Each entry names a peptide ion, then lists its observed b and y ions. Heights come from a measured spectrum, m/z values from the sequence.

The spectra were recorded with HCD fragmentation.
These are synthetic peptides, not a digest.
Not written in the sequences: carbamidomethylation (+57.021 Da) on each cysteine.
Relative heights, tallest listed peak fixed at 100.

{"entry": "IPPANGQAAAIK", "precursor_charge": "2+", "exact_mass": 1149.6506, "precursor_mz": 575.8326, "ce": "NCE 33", "peakList": [[147.113,15,"y1"],[211.144,13,"b2"],[260.197,6,"y2"],[301.187,3,"y6^2"],[331.234,3,"y3"],[402.271,2,"y4"],[470.764,21,"y10^2"],[473.308,3,"y5"],[519.291,100,"y11^2"],[658.388,4,"y7"],[749.394,2,"b8"],[772.431,7,"y8"],[820.431,1,"b9"],[843.468,7,"y9"],[891.468,7,"b10"],[940.521,68,"y10"],[1037.574,3,"y11"]]}

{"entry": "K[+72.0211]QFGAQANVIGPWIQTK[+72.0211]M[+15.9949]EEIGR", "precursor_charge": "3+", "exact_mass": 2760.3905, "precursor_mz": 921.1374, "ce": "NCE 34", "peakList": [[175.119,100,"y1"],[232.140,20,"y2"],[329.182,18,"b2"],[459.227,23,"b8^2"],[474.267,18,"y4"],[603.310,21,"y5"],[604.309,24,"b5"],[803.405,28,"b7"],[917.448,25,"b8"],[1016.516,22,"b9"]]}

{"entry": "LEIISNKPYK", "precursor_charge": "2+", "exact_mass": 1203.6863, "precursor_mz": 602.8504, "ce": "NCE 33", "peakList": [[147.113,11,"y1"],[243.134,100,"b2"],[356.218,24,"b3"],[368.703,3,"y6^2"],[407.229,35,"y3"],[425.245,8,"y7^2"],[481.787,19,"y8^2"],[535.324,8,"y4"],[546.308,3,"y9^2"],[556.334,5,"b5"],[649.367,5,"y5"],[736.399,72,"y6"],[849.483,68,"y7"],[962.567,51,"y8"],[1091.609,9,"y9"]]}

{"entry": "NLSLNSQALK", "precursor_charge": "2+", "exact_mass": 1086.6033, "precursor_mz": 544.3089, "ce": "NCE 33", "peakList": [[147.113,44,"y1"],[228.134,23,"b2"],[260.197,11,"y2"],[315.166,25,"b3"],[428.250,9,"b4"],[430.745,13,"y8^2"],[487.287,6,"y9^2"],[542.293,20,"b5"],[546.325,81,"y5"],[629.325,2,"b6"],[860.484,100,"y8"],[973.568,23,"y9"]]}

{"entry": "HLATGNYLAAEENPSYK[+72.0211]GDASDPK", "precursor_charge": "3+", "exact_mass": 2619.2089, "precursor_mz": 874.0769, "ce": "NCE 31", "peakList": [[147.113,28,"y1"],[244.166,100,"y2"],[251.150,19,"b2"],[322.187,2,"b3"],[359.193,7,"y3"],[379.185,12,"b7^2"],[423.235,3,"b4"],[435.727,28,"b8^2"],[445.217,3,"y8^2"],[446.225,22,"y4"],[471.246,23,"b9^2"],[517.262,9,"y5"],[571.285,4,"b11^2"],[594.299,18,"b6"],[618.791,33,"y11^2"],[689.310,39,"y7"],[757.363,67,"b7"],[804.855,7,"y14^2"],[870.447,32,"b8"],[889.426,20,"y8"],[941.484,25,"b9"],[1012.521,14,"b10"],[1052.484,12,"b19^2"],[1052.490,12,"y9"],[1139.521,11,"y10"],[1141.564,11,"b11"],[1236.574,9,"y11"],[1237.559,15,"b23^2"],[1270.606,11,"b12"],[1350.617,29,"y12"],[1384.649,17,"b13"]]}